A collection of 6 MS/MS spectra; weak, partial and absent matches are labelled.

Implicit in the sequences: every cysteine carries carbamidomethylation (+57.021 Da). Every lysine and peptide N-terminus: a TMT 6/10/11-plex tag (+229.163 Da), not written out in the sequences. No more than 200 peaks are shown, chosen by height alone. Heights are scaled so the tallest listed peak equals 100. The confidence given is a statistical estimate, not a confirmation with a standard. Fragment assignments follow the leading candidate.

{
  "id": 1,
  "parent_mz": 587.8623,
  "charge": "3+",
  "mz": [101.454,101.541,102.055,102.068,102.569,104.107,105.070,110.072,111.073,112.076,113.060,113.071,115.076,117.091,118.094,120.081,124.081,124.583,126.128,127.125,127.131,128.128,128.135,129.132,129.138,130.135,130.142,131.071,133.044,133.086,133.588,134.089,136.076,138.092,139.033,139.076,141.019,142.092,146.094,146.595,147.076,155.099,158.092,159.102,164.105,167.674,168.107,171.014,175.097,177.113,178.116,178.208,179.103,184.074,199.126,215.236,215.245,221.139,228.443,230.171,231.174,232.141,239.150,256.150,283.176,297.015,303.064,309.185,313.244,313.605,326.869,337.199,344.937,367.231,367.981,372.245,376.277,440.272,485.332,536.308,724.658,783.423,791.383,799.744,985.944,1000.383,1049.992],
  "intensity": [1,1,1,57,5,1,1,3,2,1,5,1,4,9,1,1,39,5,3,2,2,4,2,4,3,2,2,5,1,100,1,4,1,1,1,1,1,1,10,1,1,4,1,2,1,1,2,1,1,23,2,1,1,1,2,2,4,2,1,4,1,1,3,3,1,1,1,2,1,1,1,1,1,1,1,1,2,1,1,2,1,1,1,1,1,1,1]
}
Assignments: no assignments
Proposed peptides: no peptide assigned

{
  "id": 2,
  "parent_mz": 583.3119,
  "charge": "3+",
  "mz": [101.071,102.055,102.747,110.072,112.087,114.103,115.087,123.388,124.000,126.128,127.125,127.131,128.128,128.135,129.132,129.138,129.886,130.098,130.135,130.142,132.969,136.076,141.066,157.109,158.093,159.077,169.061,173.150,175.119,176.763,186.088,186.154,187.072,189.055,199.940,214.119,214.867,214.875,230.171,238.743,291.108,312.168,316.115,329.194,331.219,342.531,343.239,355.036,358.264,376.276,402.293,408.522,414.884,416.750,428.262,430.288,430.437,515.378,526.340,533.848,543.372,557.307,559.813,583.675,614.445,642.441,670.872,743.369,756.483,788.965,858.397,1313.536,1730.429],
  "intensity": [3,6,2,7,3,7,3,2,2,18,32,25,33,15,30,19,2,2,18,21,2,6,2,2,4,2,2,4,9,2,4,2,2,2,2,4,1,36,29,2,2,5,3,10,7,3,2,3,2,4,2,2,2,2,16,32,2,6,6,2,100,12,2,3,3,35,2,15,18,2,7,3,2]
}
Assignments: no assignments
Proposed peptides: unknown

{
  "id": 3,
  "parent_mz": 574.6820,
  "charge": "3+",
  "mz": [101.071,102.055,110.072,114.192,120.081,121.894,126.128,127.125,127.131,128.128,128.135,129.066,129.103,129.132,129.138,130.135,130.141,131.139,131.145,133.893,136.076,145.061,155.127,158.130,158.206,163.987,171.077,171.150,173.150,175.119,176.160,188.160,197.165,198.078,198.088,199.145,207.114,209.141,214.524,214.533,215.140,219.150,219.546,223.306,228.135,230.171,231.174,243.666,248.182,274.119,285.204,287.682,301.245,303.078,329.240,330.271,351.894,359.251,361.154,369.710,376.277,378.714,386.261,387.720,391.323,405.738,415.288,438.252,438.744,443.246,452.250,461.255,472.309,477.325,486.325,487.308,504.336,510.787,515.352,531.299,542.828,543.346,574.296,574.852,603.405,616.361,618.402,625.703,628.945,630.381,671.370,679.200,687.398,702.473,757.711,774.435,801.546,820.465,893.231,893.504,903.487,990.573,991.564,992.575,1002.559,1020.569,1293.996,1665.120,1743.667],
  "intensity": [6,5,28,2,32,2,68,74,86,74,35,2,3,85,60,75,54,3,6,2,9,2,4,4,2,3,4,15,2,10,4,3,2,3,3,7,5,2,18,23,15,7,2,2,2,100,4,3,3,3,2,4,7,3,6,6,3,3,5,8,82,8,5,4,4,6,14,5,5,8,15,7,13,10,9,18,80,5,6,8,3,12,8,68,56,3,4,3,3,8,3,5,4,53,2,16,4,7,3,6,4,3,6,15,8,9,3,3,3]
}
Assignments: no assignments
Proposed peptides: not identified

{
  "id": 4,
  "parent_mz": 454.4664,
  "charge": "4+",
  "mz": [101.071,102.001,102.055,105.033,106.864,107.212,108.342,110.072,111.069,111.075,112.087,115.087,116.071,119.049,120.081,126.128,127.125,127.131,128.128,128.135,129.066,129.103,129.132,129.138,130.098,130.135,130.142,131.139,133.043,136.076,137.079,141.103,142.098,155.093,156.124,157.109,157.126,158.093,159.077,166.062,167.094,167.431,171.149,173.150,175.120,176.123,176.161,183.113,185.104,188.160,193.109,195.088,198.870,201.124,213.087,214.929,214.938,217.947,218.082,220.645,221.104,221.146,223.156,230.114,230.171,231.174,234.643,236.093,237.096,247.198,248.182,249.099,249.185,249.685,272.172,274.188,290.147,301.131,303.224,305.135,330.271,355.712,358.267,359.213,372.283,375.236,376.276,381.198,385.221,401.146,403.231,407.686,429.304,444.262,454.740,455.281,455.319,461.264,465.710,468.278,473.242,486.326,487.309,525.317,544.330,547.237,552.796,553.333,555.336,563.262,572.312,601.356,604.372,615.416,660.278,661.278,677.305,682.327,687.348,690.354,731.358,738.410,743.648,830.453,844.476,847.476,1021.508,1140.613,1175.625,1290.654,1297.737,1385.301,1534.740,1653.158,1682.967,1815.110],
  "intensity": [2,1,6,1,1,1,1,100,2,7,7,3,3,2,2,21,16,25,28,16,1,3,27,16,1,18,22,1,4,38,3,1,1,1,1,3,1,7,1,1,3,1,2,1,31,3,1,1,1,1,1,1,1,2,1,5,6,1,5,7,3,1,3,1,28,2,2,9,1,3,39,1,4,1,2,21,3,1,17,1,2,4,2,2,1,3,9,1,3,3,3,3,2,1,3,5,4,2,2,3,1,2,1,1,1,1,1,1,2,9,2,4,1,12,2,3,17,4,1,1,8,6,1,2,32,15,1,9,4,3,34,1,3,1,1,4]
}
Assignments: no assignments
Proposed peptides: no reliable match

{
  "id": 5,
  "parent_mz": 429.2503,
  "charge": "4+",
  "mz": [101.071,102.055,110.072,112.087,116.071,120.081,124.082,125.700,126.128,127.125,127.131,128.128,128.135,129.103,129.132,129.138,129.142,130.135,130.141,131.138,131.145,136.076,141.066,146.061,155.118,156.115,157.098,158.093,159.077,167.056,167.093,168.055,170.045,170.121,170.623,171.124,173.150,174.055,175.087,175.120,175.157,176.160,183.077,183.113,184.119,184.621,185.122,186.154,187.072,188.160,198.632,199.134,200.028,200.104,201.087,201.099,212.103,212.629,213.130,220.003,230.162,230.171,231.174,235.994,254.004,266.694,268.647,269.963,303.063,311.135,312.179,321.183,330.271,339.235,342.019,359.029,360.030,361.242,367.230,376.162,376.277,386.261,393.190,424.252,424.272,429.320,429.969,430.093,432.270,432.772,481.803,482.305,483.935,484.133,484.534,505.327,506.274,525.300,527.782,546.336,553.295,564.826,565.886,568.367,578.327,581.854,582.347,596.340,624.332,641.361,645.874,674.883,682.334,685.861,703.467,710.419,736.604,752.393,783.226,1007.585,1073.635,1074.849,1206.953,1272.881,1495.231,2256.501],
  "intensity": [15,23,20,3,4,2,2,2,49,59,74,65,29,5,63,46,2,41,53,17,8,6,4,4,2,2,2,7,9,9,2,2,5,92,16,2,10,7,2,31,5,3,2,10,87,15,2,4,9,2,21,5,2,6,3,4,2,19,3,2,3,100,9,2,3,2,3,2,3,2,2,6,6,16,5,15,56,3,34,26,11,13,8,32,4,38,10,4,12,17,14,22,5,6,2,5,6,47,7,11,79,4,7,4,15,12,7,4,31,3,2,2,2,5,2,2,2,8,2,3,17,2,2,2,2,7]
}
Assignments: no assignments
Proposed peptides: unassigned

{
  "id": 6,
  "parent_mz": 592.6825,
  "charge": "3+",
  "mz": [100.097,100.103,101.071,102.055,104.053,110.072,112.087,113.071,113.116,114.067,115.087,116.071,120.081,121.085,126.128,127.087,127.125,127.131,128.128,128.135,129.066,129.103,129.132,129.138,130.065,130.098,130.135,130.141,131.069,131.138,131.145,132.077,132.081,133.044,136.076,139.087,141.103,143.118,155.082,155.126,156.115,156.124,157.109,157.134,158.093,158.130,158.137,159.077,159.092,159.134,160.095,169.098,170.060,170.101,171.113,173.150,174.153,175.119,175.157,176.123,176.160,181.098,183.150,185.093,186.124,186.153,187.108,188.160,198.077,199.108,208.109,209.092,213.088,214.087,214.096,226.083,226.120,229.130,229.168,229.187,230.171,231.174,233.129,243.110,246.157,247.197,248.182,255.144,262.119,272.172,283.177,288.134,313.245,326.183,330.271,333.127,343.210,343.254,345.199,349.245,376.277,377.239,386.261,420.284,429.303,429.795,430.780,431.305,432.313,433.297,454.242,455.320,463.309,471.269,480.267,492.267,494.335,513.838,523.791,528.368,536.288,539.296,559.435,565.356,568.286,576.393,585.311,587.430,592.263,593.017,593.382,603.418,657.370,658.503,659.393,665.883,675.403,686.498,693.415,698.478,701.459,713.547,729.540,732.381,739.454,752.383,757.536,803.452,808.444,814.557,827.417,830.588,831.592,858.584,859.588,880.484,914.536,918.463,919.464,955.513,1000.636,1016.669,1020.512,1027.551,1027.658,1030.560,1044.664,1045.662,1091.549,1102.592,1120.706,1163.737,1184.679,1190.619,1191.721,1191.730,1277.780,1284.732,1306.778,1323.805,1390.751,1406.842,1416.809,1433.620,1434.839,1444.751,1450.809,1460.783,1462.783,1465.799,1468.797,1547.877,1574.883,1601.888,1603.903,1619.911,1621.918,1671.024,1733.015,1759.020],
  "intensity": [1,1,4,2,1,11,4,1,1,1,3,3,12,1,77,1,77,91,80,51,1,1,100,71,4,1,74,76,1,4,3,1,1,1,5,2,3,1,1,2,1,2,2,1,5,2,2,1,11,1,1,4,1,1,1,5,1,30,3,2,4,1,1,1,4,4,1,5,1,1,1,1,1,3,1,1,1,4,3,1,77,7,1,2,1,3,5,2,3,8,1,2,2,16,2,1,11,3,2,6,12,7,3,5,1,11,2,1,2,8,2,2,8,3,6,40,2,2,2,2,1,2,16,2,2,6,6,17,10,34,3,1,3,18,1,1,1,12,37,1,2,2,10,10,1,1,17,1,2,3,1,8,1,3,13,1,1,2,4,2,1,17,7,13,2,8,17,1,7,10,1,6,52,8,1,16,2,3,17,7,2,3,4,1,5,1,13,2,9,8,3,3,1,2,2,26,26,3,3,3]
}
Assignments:
E immonium: 102.055
F immonium: 120.081
F immonium+i: 121.085
reporter: 126.128
reporter: 127.125
reporter: 127.131
reporter: 128.128
reporter: 128.135
reporter: 129.132
reporter: 129.138
reporter: 130.135
reporter: 130.141
reporter: 131.138
reporter: 131.145
Y immonium: 136.076
cleaved tag: 230.171
cleaved tag+i: 231.174
a1: 349.245
y1: 376.277
b1: 377.239
y2: 463.309
y3: 576.393
y7: 1102.592
Proposed peptides: {"FLIAFSYELSK": 0.45}

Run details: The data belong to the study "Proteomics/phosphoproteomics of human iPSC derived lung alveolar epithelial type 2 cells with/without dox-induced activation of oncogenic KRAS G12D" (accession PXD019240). Biological source: Homo sapiens. Digestion of the proteins employed trypsin. The mass spectrometer was Q Exactive HF-X. Processing: isotope clusters collapsed and converted to charge 1; other peaks left as measured.